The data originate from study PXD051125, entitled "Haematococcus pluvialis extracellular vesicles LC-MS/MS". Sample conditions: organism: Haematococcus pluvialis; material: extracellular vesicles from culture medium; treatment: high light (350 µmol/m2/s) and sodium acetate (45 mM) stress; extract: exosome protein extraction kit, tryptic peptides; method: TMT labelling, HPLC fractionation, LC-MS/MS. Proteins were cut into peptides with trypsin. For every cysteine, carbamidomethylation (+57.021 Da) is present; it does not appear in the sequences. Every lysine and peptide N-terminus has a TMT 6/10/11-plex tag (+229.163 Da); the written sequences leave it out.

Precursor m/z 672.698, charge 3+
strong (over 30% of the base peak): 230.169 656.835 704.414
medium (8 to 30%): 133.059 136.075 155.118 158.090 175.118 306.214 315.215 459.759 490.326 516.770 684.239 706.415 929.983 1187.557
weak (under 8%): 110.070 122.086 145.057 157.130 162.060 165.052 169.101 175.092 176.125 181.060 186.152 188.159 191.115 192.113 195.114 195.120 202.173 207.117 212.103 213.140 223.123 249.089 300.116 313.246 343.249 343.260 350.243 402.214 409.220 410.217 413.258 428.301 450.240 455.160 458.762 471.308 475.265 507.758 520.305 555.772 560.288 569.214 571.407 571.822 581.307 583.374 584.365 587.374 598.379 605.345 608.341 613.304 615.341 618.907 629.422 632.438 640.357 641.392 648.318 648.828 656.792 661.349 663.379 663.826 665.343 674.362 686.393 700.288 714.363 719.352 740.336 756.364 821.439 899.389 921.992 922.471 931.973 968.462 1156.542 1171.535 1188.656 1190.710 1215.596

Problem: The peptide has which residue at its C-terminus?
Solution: Arginine [R].

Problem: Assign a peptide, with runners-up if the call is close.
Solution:
- FLVDPPSDGDDPKR, probability 99%

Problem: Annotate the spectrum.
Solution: [(158.090, "y1-17"), (175.118, "y1"), (230.169, "tag ion"), (300.116, "int. PSD"), (315.215, "y3(2+)"), (450.240, "y6-17(2+)"), (458.762, "y6(2+)"), (490.326, "b2"), (507.758, "y7-17(2+)"), (569.214, "int. PPSDGD"), (629.422, "y3"), (648.318, "y10-17(2+)"), (656.835, "y10(2+)"), (686.393, "b4-18"), (704.414, "b4"), (714.363, "y11(2+)"), (1215.596, "y9")]